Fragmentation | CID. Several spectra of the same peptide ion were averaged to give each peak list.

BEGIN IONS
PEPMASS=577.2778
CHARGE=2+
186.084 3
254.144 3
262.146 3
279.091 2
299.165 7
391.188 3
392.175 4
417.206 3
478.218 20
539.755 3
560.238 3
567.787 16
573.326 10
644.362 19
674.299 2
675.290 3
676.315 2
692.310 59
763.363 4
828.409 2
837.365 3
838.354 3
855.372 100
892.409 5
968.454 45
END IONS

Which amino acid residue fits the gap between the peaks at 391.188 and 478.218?
The peaks are 87.030 apart, matching serine (S) with residue mass 87.032.

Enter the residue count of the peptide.
The peptide has 10 residues.

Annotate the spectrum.
186.084 b2, 262.146 y2, 279.091 YD internal, 299.165 b3, 391.188 y3, 392.175 IYD internal, 478.218 y4, 539.755 y9-H2O++, 674.299 y6-H2O, 675.290 y6-NH3, 676.315 b6, 692.310 y6, 763.363 b7, 837.365 y7-H2O, 838.354 y7-NH3, 855.372 y7, 968.454 y8

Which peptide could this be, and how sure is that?
GQIYDVSESR, 99%

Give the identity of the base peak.
It is y7 at m/z 855.372: the last 7 residues (YDVSESR), charge 1+.